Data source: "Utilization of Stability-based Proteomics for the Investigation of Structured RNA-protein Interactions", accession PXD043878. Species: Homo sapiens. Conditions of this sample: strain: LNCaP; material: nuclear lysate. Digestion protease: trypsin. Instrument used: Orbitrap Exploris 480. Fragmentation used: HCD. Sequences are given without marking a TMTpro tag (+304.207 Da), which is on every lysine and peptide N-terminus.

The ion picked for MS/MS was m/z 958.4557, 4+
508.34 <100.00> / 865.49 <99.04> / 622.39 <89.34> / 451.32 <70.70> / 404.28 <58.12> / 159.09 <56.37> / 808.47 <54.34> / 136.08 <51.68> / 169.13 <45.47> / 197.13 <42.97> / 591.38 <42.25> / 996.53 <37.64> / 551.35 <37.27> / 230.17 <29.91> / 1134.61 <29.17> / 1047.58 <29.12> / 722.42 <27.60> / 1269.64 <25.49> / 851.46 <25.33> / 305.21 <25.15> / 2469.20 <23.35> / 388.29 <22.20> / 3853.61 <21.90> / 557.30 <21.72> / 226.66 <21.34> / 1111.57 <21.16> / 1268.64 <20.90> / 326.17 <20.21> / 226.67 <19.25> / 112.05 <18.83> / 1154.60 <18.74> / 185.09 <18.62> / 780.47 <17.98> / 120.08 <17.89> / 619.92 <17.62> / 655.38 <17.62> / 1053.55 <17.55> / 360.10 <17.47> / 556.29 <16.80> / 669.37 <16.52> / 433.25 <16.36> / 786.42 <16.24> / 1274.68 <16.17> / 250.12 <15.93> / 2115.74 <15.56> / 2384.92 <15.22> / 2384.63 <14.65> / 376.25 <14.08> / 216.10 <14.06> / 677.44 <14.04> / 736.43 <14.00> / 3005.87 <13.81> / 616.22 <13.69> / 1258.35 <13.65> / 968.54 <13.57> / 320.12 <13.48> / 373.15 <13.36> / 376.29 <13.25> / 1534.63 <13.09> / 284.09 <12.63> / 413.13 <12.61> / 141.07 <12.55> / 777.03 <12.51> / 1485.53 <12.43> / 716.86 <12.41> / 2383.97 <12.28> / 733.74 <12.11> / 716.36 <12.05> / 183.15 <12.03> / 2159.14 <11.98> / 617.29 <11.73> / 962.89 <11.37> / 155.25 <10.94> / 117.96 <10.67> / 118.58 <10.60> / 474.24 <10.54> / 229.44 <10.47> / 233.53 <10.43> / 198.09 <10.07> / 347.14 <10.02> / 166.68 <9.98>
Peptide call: VFAWGMGTNYQLGTGQDEDAWSPVEMM[+15.9949]GK isolated at M+1
Conf.: 80%
Not ruled out: VFAWGMGTNYQLGTGQ[+0.9840]DEDAWSPVEMM[+15.9949]GK (10%); VFAWGMGTNYQ[+0.9840]LGTGQDEDAWSPVEMM[+15.9949]GK (5%)
The extra dalton could be deamidation or an isotope peak.
Source protein: Regulator of chromosome condensation (RCC1, P18754) | Location: 366-394 | Organism: Homo sapiens | Neutral mass: 3829.794 Da (M+1 peak)
Ions assigned, taking the likeliest candidate: immonium F at 120.08 | immonium Y at 136.08 | immonium W at 159.09 | internal PV-28 at 169.13 | internal SP at 185.09 | internal PV at 197.13 | internal TN-18 at 198.09 | internal TN at 216.10 | tag ion at 305.21 | internal PVE at 326.17 | internal GMGT at 347.14 | internal DED at 360.10 | internal DAW at 373.15 | a1 at 376.29 | b1 at 404.28 | y1 at 451.32 | y2 at 508.34 | b2 at 551.35 | y7^2+ at 556.29 | y3-64 at 591.38 | b3 at 622.39 | y3 at 655.38 | y4-64 at 722.42 | a4 at 780.47 | y4 at 786.42 | b4 at 808.47 | y5-64 at 851.46 | b5 at 865.49 | a6 at 968.54 | b6 at 996.53 | y7-64 at 1047.58 | b7 at 1053.55 | y7 at 1111.57 | y8-64 at 1134.61 | b8 at 1154.60 | b9 at 1268.64 | b9 13C at 1269.64